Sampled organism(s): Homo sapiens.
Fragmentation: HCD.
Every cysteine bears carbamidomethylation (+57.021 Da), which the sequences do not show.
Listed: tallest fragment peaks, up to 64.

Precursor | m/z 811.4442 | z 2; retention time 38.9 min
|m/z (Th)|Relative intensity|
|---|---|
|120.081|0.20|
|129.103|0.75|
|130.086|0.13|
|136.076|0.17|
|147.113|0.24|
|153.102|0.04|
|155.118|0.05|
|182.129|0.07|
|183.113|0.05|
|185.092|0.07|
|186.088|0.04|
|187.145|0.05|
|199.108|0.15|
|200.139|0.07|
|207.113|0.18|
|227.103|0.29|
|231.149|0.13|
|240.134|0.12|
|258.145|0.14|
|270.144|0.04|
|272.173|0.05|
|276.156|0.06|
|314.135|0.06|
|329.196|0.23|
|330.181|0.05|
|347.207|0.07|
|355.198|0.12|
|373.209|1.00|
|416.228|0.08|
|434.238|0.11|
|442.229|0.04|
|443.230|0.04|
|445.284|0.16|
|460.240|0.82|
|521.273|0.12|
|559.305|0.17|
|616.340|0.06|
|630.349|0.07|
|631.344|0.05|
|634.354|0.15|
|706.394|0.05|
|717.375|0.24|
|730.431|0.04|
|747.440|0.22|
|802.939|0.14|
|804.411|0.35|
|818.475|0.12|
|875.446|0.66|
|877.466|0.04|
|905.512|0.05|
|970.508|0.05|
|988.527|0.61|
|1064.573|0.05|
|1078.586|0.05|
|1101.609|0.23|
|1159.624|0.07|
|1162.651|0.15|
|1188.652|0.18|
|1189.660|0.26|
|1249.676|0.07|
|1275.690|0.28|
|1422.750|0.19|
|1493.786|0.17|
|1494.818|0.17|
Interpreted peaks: 120.081 imm. F, 129.103 y1-18, 130.086 y1-17, 147.113 y1, 182.129 b2-18, 183.113 b2-17, 185.092 int(SP), 199.108 int(PE-28), 200.139 b2, 227.103 int(PE), 258.145 y2-18, 276.156 y2, 314.135 int(SPE), 329.196 b3-18, 330.181 b3-17, 347.207 b3, 355.198 y3-18, 373.209 y3, 416.228 b4-18, 434.238 b4, 442.229 y4-18, 460.240 y4, 521.273 b5, 559.305 y5, 616.340 b6-18, 630.349 y6, 634.354 b6, 717.375 y7, 747.440 b7, 802.939 precursor-17^2, 804.411 y8, 818.475 b8, 875.446 y9, 905.512 b9, 970.508 y10-18, 988.527 y10, 1101.609 y11, 1162.651 b12, 1188.652 y12, 1189.660 y12 13C, 1249.676 b13, 1275.690 y13, 1422.750 y14, 1493.786 y15
Peptide candidates:
1. KAFSSLLASSAVSPEK: 99%
Modified residues: none | Formula: C72H120N18O24 | Explained intensity: 85% | Bonds covered: 15 of 15 | Taxon: Homo sapiens | Observed mass: 1620.874 Da